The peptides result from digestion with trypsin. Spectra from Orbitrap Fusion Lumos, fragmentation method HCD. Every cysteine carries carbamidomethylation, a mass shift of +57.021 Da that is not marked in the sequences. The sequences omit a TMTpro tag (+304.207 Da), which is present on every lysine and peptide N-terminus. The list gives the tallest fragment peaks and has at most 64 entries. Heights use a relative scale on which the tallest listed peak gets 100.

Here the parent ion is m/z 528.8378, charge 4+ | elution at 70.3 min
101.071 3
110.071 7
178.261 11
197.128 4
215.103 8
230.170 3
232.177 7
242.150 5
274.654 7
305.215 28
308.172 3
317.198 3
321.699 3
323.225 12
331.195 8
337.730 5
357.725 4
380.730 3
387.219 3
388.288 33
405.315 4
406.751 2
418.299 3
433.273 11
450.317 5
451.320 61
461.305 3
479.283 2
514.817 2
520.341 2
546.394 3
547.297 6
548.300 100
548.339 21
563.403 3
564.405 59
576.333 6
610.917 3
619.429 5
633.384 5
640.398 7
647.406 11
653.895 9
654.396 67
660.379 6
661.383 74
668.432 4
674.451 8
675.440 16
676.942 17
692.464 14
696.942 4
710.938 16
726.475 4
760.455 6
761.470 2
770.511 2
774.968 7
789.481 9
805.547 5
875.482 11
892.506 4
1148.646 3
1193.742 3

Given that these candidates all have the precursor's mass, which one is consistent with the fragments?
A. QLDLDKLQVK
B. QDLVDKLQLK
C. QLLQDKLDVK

Candidate B, QDLVDKLQLK.

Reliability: 99%
Peak assignments: 101.07 -> immonium Q, 215.10 -> int. VD, 242.15 -> int. LQ, 305.22 -> intact tag, 433.27 -> b1+, 451.32 -> y1+, 520.34 -> int. DK-CO, 546.39 -> y2-H2O+, 548.30 -> b2+, 548.34 -> int. DK, 564.41 -> y2+, 610.92 -> y5-NH3++, 619.43 -> y5++, 633.38 -> a3+, 647.41 -> int. VDK, 654.40 -> b6++, 661.38 -> b3+, 668.43 -> y6-NH3++, 674.45 -> y3-H2O+, 675.44 -> y3-NH3+, 676.94 -> y6++, 692.46 -> y3+, 710.94 -> b7++, 726.48 -> y7++, 760.46 -> b4+, 774.97 -> b8++, 789.48 -> int. DKLQ, 805.55 -> y4+, 875.48 -> b5+